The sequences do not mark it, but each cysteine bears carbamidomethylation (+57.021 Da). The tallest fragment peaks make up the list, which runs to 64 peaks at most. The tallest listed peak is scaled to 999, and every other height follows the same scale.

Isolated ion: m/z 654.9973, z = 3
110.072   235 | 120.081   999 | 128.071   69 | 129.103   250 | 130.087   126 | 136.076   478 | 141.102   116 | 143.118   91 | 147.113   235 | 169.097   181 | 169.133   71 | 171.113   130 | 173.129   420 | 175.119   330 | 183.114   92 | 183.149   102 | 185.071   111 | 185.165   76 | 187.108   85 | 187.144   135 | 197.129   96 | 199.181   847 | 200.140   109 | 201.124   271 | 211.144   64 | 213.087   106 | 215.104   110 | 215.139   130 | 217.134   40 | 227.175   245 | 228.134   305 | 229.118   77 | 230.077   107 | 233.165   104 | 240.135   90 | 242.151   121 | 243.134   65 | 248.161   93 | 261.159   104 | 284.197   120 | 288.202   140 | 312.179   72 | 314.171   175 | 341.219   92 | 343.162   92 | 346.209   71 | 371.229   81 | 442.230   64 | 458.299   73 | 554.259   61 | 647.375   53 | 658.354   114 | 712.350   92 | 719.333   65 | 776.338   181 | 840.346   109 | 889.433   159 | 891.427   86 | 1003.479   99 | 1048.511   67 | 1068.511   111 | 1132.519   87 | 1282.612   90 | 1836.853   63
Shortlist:
* LLGAVVDVENIFM[Oxidation]SM[Oxidation]HR	good
PTMs: oxidation on M13 and oxidation on M15
Formula: C85H139N23O26S2
Error: -0.1 ppm
Bond coverage: 5 of 16
Measured neutral mass: 1961.970 Da
Stretches of unproven order: A4-I11, F12-M15
Peak labels: Imm-H 110.072, Imm-F 120.081, y1 175.119, a2 199.181, b2 227.175, int GAV 228.134, int LGA 242.151, b3 284.197, y2 312.179, int VVD 314.171, int LGAV 341.219, int VEN 343.162, y6 840.346, y7-CH4SO 889.433, y8-CH4SO 1003.479, y9-CH4SO 1132.519

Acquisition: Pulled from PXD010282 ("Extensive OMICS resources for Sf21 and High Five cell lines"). Species listed for the study: Spodoptera frugiperda and Trichoplusia ni. Sample conditions: strain: Sf21; material: cells; extract: tryptic peptides, high pH reversed-phase prefractionated; method: MaxQuant Andromeda peak list, HCD FTMS. The protease here was trypsin. The peak lists were processed by MaxQuant, which moves fragments of known charge to their 1+ m/z.